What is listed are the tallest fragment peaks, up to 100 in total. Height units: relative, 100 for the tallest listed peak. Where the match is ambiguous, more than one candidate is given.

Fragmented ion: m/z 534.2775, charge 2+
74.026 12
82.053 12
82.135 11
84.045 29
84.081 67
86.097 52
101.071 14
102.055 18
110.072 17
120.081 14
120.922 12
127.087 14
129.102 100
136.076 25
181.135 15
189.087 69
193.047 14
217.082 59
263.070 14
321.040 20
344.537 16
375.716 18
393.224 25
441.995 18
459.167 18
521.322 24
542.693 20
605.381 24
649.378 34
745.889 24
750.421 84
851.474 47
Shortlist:
  SETTQKARF [99%]
Modified residues: none | Precursor mass error: -0.3 ppm | Explained intensity: 53% | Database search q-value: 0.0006 | Protein match: Peroxisomal biogenesis factor 19 (PEX19, P40855) | Species: Homo sapiens | Observed mass: 1066.540 Da
Peak identities: imm E-H2O (84.045); imm K-NH3 (84.081); imm Q (101.071); imm E (102.055); imm F (120.081); a2 (189.087); b2 (217.082); y6 2+ (375.716); y3 (393.224); y4 (521.322); y5 (649.378); y6 (750.421); y7 (851.474)

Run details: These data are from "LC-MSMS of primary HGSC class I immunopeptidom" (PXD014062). Taxon: Homo sapiens. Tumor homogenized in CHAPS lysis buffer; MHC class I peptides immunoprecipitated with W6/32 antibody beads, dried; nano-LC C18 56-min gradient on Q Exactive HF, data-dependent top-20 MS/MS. Digestion protocol: none (no protease). Measurements were performed with Q Exactive HF as the instrument.